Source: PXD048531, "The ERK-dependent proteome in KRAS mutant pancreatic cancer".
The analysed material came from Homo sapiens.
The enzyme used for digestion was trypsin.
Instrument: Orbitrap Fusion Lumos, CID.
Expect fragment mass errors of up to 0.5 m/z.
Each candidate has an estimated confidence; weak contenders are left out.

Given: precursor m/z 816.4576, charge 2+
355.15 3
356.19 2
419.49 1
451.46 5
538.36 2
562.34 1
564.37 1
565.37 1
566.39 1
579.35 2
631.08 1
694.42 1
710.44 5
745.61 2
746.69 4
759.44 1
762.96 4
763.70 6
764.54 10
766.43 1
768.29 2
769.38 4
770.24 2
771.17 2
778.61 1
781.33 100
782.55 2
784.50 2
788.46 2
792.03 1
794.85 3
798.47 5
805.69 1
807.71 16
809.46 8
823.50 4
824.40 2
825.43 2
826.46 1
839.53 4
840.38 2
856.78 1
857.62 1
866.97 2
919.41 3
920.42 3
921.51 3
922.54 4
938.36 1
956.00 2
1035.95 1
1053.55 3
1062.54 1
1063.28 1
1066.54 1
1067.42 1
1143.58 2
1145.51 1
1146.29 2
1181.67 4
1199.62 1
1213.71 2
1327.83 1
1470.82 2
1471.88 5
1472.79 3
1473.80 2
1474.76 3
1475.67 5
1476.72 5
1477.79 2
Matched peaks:
451.46 y1+ +K(+304.21)
579.35 y2+ +Q
710.44 y3+ +M
823.50 y4+ +I
809.46 b4+
922.54 b5+ +I
1053.55 b6+ +M
1181.67 b7+ +Q
807.71 parent-H2O++
824.40 y4+ isotope
Proposed peptide: (+304.21)-NFQDIMQK(+304.21)
Conf.: secure, 99%
Not ruled out: none found
Elemental formula: C60[13C]14H120N14[15N]4O20S
Calculated mass: 1630.8998 Da
Precursor error: +0.5 ppm
Intensity explained: 18%
Bond coverage: 4 of 7
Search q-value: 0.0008
Protein: 5-aminolevulinate synthase, non-specific, mitochondrial (ALAS1, P13196)
Observed mass: 1630.901 Da
Order not shown by the fragments: N1-D4